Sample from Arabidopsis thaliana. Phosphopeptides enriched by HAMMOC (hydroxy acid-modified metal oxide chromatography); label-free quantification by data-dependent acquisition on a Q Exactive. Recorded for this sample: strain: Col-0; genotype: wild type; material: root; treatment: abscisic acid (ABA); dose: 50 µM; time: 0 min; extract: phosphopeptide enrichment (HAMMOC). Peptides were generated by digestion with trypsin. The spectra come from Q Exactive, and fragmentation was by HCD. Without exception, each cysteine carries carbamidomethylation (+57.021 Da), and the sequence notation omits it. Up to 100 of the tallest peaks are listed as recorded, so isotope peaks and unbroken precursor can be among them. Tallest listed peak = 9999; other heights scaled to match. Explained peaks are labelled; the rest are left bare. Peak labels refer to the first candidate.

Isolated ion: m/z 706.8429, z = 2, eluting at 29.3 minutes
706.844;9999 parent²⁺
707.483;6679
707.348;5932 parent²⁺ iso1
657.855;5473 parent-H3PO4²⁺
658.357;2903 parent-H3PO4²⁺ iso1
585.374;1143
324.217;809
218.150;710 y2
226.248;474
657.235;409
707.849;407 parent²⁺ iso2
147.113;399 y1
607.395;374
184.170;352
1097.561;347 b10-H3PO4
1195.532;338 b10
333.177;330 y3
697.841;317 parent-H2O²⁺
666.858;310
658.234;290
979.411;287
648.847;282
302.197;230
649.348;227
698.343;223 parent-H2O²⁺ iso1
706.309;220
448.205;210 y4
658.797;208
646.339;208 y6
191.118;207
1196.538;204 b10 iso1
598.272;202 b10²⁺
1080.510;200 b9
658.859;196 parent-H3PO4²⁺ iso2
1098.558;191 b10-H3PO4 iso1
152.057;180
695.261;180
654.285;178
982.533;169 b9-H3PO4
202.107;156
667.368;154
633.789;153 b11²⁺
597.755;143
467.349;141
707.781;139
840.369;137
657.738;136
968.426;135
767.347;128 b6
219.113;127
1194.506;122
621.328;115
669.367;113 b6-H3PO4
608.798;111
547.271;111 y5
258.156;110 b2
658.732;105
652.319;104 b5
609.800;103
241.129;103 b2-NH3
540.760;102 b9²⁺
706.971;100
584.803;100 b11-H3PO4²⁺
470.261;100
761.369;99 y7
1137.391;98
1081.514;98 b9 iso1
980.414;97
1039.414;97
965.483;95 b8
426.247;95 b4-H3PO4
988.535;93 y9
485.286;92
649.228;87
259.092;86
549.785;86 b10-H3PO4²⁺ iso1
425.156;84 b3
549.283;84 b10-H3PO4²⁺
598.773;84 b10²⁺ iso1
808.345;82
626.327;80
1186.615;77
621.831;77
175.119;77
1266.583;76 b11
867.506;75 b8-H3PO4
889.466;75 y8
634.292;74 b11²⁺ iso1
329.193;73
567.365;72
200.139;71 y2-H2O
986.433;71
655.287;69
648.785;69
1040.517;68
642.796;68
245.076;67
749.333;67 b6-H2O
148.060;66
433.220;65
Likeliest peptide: TRS(ph)VKDVVDDAK (0.99)
Error: +0.3 ppm | Precursor neutral mass: 1411.671 Da | Residues whose order the peaks leave open: T1-R2